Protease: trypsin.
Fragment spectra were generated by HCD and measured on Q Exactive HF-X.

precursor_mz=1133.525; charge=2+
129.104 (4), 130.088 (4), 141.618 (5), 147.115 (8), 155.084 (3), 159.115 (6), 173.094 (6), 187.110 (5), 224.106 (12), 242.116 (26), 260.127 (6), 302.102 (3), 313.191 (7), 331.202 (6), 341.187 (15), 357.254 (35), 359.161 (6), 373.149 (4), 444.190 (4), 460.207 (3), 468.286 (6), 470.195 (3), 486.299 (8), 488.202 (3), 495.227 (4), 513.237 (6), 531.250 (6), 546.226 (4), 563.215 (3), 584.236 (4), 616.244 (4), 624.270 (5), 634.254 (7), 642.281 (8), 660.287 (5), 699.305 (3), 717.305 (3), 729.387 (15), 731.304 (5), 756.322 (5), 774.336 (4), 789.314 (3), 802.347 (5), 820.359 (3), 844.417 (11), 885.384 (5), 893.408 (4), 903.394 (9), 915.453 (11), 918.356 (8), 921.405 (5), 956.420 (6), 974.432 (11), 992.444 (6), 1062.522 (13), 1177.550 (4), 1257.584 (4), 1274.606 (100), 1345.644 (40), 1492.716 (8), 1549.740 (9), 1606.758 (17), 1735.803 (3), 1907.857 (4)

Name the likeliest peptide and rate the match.
#1 ATSVGDEGGFAPDFADNEEPLK - 99%

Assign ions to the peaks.
y11 at 1274.606 | y12 at 1345.644 | y3 at 357.254 | b3-H2O at 242.116 | y15 at 1606.758 | b4-H2O at 341.187 | y6 at 729.387 | y9 at 1062.522 | y8 at 915.453 | y7 at 844.417 | b11-H2O at 974.432 | b10-H2O at 903.394 | y14 at 1549.740 | y13 at 1492.716 | y4 at 486.299 | b7-H2O at 642.281 | y1 at 147.115 | int SVGD at 359.161 | int SV-CO at 159.115 | b2 at 173.094 | b11 at 992.444 | b6-H2O at 513.237 | b6 at 531.250 | b3 at 260.127 | y4-H2O at 468.286 | b10 at 921.405 | b7 at 660.287 | b9-H2O at 756.322 | int SV at 187.110 | y10 at 1177.550 | y11-NH3 at 1257.584 | int PDFAD at 546.226 | y18 at 1907.857 | y1-H2O at 129.104 | b9 at 774.336 | a10 at 893.408 | y1-NH3 at 130.088 | y16 at 1735.803 | int NEEP at 470.195 | b8-H2O at 699.305 | int GDE at 302.102 | b2-H2O at 155.084

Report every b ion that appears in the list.
b2, b3, b6, b7, b9, b10 and b11.

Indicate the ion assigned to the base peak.
m/z 1274.606 = y11; the last 11 residues (PDFADNEEPLK), charge 1+.

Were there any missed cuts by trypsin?
None were missed.